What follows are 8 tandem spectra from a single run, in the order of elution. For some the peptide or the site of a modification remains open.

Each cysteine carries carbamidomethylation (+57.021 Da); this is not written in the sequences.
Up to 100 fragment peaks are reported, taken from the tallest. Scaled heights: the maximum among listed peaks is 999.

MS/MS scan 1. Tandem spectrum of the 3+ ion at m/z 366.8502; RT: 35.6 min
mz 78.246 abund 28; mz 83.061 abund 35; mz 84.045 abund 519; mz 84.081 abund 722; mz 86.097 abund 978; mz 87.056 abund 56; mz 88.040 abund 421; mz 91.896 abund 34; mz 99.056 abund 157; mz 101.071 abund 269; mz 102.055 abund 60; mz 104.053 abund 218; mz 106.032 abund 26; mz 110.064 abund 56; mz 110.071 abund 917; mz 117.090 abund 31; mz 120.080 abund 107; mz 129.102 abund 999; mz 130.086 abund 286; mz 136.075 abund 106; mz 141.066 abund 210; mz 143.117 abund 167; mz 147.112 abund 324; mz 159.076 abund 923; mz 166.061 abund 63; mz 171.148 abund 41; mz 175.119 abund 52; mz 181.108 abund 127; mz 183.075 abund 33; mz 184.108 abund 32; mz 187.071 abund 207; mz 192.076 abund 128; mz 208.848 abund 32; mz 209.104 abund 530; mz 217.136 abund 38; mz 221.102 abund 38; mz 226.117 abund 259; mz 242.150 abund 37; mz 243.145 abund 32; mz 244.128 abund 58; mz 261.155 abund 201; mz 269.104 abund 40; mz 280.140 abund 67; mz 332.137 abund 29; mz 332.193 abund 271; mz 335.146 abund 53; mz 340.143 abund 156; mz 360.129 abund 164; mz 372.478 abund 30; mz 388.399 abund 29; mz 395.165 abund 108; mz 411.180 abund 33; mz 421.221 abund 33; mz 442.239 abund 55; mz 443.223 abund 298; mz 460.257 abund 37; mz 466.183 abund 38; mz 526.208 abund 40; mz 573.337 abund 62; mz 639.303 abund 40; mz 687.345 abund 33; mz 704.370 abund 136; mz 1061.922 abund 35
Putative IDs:
1) DAAHMLQANK (firm, 99%)
Species: Homo sapiens
Peak assignments: 84.045 -> immonium Q-NH3, 84.081 -> immonium K-NH3, 86.097 -> immonium L/I, 87.056 -> immonium N, 88.040 -> a1, 101.071 -> immonium Q, 104.053 -> immonium M, 110.071 -> immonium H, 129.102 -> y1-H2O, 130.086 -> y1-NH3, 147.112 -> y1, 159.076 -> a2, 181.108 -> AH-CO internal, 187.071 -> b2, 209.104 -> AH internal, 242.150 -> LQ internal, 243.145 -> y2-H2O, 244.128 -> y2-NH3, 261.155 -> y2, 269.104 -> HM internal, 280.140 -> AAH internal, 332.193 -> y3, 340.143 -> AHM internal, 395.165 -> b4, 411.180 -> b8-NH3++, 421.221 -> y7++, 442.239 -> y4-H2O, 443.223 -> y4-NH3, 460.257 -> y4, 526.208 -> b5, 573.337 -> y5, 639.303 -> b6, 687.345 -> y6-NH3, 704.370 -> y6

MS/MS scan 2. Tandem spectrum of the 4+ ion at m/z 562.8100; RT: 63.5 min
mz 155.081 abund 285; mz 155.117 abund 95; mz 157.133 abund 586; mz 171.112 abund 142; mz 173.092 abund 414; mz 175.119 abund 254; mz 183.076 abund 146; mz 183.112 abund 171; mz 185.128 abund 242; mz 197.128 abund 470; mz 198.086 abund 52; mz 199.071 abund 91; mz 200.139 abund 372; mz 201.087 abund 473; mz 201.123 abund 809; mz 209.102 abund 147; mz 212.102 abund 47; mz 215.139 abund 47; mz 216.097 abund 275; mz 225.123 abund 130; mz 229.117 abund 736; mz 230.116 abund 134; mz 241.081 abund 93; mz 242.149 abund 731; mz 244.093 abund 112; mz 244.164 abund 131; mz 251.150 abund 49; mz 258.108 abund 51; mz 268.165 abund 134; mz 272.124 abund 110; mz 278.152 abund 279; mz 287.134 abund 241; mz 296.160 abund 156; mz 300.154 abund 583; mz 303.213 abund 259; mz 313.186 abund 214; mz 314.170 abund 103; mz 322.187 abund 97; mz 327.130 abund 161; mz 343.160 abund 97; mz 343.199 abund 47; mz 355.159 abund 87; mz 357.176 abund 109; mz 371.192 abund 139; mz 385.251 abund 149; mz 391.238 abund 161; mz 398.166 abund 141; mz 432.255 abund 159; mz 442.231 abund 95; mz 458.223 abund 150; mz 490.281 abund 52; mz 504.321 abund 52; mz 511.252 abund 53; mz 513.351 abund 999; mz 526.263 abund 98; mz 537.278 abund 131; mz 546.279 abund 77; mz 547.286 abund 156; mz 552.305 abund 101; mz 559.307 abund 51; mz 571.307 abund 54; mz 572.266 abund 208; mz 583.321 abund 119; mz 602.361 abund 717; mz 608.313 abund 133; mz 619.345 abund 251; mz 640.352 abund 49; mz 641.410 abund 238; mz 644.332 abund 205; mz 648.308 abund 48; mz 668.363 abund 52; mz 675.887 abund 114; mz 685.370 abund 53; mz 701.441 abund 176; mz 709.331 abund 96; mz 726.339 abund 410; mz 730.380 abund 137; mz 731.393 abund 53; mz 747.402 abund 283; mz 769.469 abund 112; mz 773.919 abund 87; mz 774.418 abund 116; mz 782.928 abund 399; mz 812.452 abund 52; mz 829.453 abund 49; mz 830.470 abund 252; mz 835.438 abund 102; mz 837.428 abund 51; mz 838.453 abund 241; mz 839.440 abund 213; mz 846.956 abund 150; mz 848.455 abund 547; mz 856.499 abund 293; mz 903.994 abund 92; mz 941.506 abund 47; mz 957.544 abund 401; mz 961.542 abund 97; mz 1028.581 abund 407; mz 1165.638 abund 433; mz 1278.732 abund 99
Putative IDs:
1) AAVEALQSQALHATSQQPLRK isolated at M+1 (good, 90%)
Species: Homo sapiens
Peak assignments: 200.139 -> y3-NH3++, 242.149 -> b3, 287.134 -> SQA internal, 296.160 -> EAL-H2O internal, 300.154 -> AVE internal, 303.213 -> y2, 313.186 -> ALQ internal, 314.170 -> EAL internal, 322.187 -> ALH internal, 343.199 -> a4, 371.192 -> b4, 442.231 -> b5, 513.351 -> y4, 583.321 -> y10++, 641.410 -> y5, 769.469 -> y6, 773.919 -> y14-H2O++, 774.418 -> y14-NH3++, 782.928 -> y14++, 838.453 -> y15-NH3++, 846.956 -> y15++, 856.499 -> y7, 957.544 -> y8, 1028.581 -> y9, 1165.638 -> y10, 1278.732 -> y11

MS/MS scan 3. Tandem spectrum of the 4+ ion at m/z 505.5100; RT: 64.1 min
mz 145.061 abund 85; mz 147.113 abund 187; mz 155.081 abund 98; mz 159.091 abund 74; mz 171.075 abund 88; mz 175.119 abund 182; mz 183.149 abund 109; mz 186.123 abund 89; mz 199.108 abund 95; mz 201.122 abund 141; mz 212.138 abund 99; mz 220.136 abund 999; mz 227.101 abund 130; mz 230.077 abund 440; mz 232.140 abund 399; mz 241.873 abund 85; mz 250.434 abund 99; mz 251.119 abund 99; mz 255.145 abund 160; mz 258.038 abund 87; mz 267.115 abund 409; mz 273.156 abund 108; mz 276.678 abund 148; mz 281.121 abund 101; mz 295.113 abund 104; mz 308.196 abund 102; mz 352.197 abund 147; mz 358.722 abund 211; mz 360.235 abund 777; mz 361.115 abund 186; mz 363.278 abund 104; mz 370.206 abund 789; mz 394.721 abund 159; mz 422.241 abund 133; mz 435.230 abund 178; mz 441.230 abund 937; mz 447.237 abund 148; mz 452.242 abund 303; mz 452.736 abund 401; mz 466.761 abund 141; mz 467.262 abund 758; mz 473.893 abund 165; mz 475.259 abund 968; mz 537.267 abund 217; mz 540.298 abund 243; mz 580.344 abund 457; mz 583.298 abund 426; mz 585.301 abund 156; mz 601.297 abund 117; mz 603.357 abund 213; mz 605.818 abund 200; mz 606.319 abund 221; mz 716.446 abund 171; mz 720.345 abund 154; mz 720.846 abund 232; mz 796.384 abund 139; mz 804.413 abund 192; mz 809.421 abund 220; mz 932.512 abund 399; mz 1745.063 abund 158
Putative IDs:
1) SGKPPINDMFTDLKDGRK (good, 90%)
Species: Homo sapiens
Peak assignments: 145.061 -> b2, 147.113 -> y1, 159.091 -> y4+++, 186.123 -> GK internal, 230.077 -> ND internal, 255.145 -> b3-H2O, 273.156 -> b3, 308.196 -> PPI internal, 352.197 -> b4-H2O, 358.722 -> y6++, 360.235 -> y3, 361.115 -> NDM internal, 370.206 -> b4, 422.241 -> PPIN internal, 466.761 -> y8++, 467.262 -> b5, 475.259 -> y4, 537.267 -> PPIND internal, 540.298 -> y9++, 580.344 -> b6, 603.357 -> y5, 605.818 -> y10++, 606.319 -> y10++ isotope, 716.446 -> y6, 720.345 -> y12++, 720.846 -> y12++ isotope, 809.421 -> b8, 932.512 -> y8

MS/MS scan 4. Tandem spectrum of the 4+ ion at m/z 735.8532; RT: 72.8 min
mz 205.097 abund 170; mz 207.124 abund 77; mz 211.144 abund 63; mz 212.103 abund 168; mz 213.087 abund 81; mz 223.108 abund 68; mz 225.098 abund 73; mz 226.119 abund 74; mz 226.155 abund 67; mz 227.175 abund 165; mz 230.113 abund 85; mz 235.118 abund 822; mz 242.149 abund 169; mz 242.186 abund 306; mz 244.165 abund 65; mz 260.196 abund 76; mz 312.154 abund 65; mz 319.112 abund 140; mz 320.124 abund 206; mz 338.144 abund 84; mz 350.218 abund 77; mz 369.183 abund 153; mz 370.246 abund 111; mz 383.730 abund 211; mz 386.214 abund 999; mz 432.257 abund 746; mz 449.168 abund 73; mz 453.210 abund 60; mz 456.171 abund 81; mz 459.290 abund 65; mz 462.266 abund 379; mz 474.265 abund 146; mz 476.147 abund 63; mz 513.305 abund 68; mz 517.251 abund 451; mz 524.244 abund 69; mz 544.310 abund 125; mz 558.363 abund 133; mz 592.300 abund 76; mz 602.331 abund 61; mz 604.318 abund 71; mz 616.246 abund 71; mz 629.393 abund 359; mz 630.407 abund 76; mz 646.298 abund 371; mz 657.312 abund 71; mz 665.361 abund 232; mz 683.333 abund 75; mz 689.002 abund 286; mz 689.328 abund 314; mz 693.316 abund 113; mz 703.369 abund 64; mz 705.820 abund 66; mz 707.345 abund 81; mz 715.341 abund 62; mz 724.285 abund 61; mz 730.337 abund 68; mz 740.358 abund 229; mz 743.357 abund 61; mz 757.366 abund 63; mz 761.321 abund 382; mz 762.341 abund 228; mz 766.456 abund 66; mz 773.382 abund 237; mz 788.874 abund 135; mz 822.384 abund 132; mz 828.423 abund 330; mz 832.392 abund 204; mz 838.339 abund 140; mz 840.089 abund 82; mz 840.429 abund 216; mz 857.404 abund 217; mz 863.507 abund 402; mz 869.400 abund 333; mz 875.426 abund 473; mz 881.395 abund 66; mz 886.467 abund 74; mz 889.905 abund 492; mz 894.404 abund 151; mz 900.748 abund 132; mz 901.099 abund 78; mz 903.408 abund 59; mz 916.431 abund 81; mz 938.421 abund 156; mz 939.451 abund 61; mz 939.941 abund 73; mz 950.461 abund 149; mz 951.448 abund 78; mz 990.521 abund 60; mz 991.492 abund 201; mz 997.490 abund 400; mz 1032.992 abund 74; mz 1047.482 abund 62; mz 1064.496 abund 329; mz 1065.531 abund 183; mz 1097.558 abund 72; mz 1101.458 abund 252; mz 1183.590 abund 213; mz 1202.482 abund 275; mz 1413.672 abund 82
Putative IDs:
1) LKQTMASDPHSLEEFCSDPHAVAGALK isolated at M+1 (good, 90%)
Peak assignments: 242.149 -> AVA internal, 242.186 -> b2, 260.196 -> y2, 370.246 -> b3, 383.730 -> y8++, 432.257 -> y9++, 459.290 -> y5, 558.363 -> y6, 602.331 -> b5, 629.393 -> y7, 689.002 -> y19+++, 693.316 -> PHSLEE internal, 766.456 -> y8, 863.507 -> y9, 875.426 -> b8, 1032.992 -> y19++, 1413.672 -> y26++

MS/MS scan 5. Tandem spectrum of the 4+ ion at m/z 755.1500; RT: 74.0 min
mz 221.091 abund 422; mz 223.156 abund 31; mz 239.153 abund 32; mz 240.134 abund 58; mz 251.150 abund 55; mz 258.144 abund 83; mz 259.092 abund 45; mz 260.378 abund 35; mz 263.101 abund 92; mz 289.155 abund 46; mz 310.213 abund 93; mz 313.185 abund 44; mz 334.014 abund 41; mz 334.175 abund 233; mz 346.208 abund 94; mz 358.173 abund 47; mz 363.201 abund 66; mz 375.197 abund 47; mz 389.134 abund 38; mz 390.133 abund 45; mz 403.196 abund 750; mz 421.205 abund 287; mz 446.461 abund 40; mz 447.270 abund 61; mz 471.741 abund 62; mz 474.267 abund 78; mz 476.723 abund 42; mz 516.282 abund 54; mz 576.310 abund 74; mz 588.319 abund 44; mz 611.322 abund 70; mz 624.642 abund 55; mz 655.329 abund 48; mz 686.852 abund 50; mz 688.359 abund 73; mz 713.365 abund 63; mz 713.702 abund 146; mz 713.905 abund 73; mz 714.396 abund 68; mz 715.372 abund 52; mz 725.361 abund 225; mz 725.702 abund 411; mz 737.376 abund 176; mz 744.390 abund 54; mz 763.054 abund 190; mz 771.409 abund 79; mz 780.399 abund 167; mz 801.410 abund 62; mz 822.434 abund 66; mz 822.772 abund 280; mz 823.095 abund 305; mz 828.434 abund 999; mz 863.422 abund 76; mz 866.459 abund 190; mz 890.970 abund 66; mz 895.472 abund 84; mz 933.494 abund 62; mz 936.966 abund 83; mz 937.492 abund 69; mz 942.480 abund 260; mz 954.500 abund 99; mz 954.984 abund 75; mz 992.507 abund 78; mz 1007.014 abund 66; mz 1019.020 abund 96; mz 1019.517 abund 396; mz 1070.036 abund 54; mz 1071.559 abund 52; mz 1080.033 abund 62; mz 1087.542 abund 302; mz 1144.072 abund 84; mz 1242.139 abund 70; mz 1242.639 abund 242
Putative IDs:
1) GYISIPVIHEQNVTRPAAQPSFHQAQK isolated at M+1 (good, 90%)
Species: Homo sapiens
Peak assignments: 221.091 -> b2, 223.156 -> IH-CO internal, 240.134 -> PAA internal, 251.150 -> IH internal, 258.144 -> y2-NH3, 310.213 -> IPV internal, 334.175 -> b3, 346.208 -> y3, 403.196 -> b4-H2O, 421.205 -> b4, 447.270 -> PVIH internal, 471.741 -> y8++, 474.267 -> y4, 516.282 -> b5-H2O, 576.310 -> PVIHE internal, 611.322 -> y5, 655.329 -> y12++, 725.361 -> y19+++, 725.702 -> y19+++ isotope, 763.054 -> y20+++, 828.434 -> y22+++, 942.480 -> y8, 954.500 -> y17++, 1019.020 -> y18++, 1019.517 -> y18++ isotope, 1087.542 -> y19++, 1144.072 -> y20++, 1242.139 -> y22++, 1242.639 -> y22++ isotope

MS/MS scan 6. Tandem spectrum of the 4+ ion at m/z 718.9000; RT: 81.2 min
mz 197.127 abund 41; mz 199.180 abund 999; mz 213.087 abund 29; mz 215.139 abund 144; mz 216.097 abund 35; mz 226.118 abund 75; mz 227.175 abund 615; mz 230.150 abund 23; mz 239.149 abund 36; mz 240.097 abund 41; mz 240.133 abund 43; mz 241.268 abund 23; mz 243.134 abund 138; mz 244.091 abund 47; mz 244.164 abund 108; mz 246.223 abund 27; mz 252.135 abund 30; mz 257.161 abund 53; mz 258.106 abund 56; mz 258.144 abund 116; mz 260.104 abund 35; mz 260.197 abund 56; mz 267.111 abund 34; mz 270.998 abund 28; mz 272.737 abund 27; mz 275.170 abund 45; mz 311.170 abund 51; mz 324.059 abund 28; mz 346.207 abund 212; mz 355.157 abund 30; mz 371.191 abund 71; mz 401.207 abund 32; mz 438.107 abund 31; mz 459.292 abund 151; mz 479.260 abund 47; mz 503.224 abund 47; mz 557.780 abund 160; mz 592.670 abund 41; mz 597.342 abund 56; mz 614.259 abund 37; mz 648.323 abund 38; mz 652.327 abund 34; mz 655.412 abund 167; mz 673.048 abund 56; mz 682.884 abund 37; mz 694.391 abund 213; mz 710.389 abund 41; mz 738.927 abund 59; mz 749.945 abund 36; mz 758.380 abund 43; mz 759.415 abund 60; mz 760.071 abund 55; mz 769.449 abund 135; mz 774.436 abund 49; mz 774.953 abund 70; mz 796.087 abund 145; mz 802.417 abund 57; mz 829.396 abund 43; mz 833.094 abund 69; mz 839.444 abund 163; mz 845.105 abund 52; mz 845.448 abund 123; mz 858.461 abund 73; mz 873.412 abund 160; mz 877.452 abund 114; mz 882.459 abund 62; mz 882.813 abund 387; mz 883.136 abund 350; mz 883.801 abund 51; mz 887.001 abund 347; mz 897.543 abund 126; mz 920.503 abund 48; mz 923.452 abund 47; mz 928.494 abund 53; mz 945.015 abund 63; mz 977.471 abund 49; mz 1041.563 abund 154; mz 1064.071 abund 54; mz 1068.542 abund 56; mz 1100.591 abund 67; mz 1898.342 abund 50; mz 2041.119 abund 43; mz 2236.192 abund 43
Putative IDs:
1) LILEQMQKDPQALSEHLKNPVIAQK isolated at M+1 (good, 90%)
Species: Homo sapiens
Peak assignments: 197.127 -> PV internal, 199.180 -> a2, 213.087 -> DP internal, 215.139 -> LE-CO internal, 226.118 -> PQ internal, 227.175 -> b2, 230.150 -> y4++, 240.097 -> EQ-H2O internal, 243.134 -> LE internal, 257.161 -> y2-H2O, 258.106 -> EQ internal, 258.144 -> y2-NH3, 260.104 -> QM internal, 275.170 -> y2, 311.170 -> NPV internal, 346.207 -> y3, 371.191 -> LEQ internal, 459.292 -> y4, 503.224 -> MQKD internal, 655.412 -> y6, 710.389 -> b6-H2O, 738.927 -> y13++, 769.449 -> y7, 774.436 -> y14++, 839.444 -> b7-NH3, 882.459 -> y23+++, 887.001 -> y16++, 897.543 -> y8, 1064.071 -> y19-NH3++, 1100.591 -> b19-NH3++

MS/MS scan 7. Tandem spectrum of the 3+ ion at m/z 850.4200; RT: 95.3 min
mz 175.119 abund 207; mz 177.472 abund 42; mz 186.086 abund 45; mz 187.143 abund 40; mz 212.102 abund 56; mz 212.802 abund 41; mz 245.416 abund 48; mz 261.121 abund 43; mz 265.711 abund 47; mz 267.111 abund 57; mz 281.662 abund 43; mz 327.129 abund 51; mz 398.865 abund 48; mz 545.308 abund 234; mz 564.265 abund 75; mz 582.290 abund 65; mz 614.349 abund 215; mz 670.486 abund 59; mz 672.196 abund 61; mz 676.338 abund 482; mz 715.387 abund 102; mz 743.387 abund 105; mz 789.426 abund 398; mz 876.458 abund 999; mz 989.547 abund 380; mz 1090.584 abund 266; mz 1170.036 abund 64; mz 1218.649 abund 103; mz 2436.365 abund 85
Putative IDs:
1) TAKDVVEN[Deamidated]GETADQTLSLMEQLR (good, 85%)
Species: Homo sapiens
Peak assignments: 175.119 -> y1, 545.308 -> y4, 564.265 -> b11-H2O++, 614.349 -> b6, 676.338 -> y5, 743.387 -> b7, 789.426 -> y6, 876.458 -> y7, 989.547 -> y8, 1090.584 -> y9, 1218.649 -> y10

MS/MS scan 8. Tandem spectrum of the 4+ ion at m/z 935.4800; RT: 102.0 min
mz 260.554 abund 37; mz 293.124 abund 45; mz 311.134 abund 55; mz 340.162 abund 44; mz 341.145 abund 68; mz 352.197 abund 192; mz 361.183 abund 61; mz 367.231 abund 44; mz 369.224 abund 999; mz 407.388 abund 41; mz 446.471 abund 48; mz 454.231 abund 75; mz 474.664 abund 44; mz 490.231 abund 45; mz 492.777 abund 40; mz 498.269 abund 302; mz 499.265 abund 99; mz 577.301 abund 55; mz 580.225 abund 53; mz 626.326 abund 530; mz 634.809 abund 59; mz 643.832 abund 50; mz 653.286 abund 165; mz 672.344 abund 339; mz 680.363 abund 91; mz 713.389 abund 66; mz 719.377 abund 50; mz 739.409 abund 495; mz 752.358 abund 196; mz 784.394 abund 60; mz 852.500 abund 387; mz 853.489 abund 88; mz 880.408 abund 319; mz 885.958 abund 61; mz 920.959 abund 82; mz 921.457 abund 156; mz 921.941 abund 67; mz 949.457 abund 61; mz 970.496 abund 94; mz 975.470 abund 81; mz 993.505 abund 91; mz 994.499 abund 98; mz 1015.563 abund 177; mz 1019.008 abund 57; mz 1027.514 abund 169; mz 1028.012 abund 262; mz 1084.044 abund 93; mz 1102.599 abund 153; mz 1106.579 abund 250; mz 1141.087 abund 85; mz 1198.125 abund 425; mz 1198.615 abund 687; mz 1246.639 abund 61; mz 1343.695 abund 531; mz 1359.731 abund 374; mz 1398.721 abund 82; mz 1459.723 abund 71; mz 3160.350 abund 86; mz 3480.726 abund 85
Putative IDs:
1) KREDAITQQNTIQNEAVN[Deamidated]LLDPGSSYLLQEPPR (tentative, 40%)
2) KREDAITQQNTIQNEAVNLLDPGSSYLLQEPPR isolated at M+1 (speculative, 15%)
3) KREDAITQQN[Deamidated]TIQNEAVNLLDPGSSYLLQEPPR (speculative, 10%)
4) KREDAITQQNTIQ[Deamidated]NEAVNLLDPGSSYLLQEPPR (speculative, 5%)
Peak assignments (first sequence): 352.197 -> y3-NH3, 369.224 -> y3, 498.269 -> y4, 626.326 -> y5, 634.809 -> b11-NH3++, 672.344 -> y12++, 713.389 -> b6, 739.409 -> y6, 852.500 -> y7, 920.959 -> b16++, 921.457 -> b16++ isotope, 970.496 -> b17++, 1015.563 -> y8, 1019.008 -> b18-H2O++, 1028.012 -> b18++, 1102.599 -> y9, 1141.087 -> b20++, 1198.615 -> b21++, 1246.639 -> y11, 1343.695 -> y12, 1398.721 -> b12

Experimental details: The origin of the sample is Homo sapiens. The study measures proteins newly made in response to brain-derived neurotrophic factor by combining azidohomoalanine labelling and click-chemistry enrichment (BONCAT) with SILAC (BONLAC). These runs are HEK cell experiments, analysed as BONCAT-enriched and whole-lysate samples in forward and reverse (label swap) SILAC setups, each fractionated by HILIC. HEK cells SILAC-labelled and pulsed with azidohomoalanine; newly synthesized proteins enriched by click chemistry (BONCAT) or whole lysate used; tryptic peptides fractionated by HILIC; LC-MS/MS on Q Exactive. Experimental condition: material: cultured cells; fraction: HILIC fraction 13. Peptides were produced with trypsin as the protease. Which fragmentation method? HCD.